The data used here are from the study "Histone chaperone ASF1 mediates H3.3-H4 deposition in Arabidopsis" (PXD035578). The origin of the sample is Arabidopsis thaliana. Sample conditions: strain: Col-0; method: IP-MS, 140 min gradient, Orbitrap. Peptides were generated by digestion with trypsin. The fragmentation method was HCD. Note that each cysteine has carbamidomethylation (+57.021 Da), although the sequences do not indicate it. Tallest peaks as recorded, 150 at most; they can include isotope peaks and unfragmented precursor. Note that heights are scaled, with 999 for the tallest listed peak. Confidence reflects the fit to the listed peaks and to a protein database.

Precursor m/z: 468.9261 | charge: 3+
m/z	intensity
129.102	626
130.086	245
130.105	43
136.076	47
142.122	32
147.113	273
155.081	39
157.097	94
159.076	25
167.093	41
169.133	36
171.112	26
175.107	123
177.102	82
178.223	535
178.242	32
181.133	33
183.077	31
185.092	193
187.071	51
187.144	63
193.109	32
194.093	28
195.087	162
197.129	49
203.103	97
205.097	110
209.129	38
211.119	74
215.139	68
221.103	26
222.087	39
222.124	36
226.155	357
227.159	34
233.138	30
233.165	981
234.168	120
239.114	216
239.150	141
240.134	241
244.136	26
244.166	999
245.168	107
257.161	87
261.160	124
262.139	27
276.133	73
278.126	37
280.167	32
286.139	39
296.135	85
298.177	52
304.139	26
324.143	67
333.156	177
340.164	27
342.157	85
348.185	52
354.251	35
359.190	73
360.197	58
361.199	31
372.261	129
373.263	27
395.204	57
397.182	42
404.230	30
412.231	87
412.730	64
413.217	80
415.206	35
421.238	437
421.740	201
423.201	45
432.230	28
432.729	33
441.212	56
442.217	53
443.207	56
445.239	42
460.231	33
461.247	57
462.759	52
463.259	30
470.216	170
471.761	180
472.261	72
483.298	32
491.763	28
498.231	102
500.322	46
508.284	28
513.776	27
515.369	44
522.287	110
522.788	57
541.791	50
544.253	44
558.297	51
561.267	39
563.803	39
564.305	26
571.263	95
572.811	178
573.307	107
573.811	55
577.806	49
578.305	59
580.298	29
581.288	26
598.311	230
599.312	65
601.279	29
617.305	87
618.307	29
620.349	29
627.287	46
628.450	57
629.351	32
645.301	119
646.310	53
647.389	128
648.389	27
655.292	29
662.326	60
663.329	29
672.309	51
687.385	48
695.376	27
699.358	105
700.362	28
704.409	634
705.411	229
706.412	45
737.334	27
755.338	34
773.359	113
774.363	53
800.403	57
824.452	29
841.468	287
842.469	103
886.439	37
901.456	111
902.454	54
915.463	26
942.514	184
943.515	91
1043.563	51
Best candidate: FLTTTHGFQKPK (99%)
Mods: none; Chemical formula: C66H101N17O17; Mass error: +0.2 ppm; Explained intensity: 67%; Bond coverage: 11 of 11; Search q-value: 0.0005; Observed mass: 1403.756 Da; Order taken from the database: none
Ions assigned:
mz,ion
129.102,y1-H2O
130.086,y1-NH3
130.105,y1-H2O iso1
147.113,y1
167.093,int HG-CO
175.107,int TT-CO
177.102,int GF-CO
185.092,int TT-H2O
187.144,int LT-CO
195.087,int HG
197.129,int LT-H2O
203.103,int TT
205.097,int GF
211.119,int TH-CO
215.139,int LT
221.103,int TH-H2O
226.155,y2-H2O
227.159,y2-H2O iso1
233.165,a2
234.168,a2 iso1
239.114,int TH
244.166,y2
245.168,y2 iso1
257.161,int QK
261.160,b2
276.133,int FQ
278.126,int THG-H2O
296.135,int THG
333.156,int GFQ
340.164,int TTH
342.157,int HGF
354.251,y3-H2O
372.261,y3
373.263,y3 iso1
397.182,int TTHG
404.230,int FQK
421.238,y7^2
421.740,y7^2 iso1
441.212,int TTTH
443.207,int THGF
461.247,int GFQK
462.759,y8-H2O^2
463.259,y8-H2O^2 iso1
470.216,int HGFQ
471.761,y8^2
472.261,y8^2 iso1
500.322,y4
513.776,y9-NH3^2
522.287,y9^2
522.788,y9^2 iso1
563.803,y10-H2O^2
564.305,y10-H2O^2 iso1
572.811,y10^2
573.307,y10^2 iso1
573.811,y10^2 iso2
620.349,y11-H2O^2
629.351,y11^2
647.389,y5
648.389,y5 iso1
687.385,y6-NH3
704.409,y6
705.411,y6 iso1
706.412,y6 iso2
841.468,y7
842.469,y7 iso1
942.514,y8
943.515,y8 iso1
1043.563,y9